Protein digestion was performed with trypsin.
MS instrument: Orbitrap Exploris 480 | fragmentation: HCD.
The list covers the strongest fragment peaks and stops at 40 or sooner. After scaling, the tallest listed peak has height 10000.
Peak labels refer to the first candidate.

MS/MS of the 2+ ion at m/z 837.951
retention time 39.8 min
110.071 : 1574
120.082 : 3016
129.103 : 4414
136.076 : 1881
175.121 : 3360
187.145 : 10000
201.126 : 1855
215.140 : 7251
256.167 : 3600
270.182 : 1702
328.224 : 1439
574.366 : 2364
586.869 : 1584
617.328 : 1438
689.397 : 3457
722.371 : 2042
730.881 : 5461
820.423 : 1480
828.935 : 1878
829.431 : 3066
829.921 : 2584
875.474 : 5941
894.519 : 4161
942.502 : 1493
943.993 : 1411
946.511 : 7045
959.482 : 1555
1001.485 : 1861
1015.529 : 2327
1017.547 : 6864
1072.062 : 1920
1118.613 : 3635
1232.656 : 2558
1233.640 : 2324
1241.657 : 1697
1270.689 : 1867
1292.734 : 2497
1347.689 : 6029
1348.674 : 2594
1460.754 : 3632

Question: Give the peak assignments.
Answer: [(175.12, "y1"), (187.15, "a2"), (215.14, "b2"), (328.22, "b3"), (574.37, "y5"), (689.40, "y6"), (722.37, "y13-NH3^2+"), (730.88, "y13^2+"), (828.94, "precursor-H2O^2+"), (829.43, "precursor-NH3^2+"), (875.47, "y7"), (946.51, "y8"), (1017.55, "y9"), (1118.61, "y10"), (1232.66, "y11"), (1347.69, "y12"), (1460.75, "y13")]

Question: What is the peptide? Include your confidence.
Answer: TILDNTAAWDLTGKR, probability 0.99

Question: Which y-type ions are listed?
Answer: y1, y5, y6, y7, y8, y9, y10, y11, y12 and y13.

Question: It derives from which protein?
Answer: DUF2442 domain-containing protein (GFC01_06255, A0A6N7IQK5, Desulfofundulus thermobenzoicus), residues 55 to 69.

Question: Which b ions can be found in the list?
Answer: b2 and b3.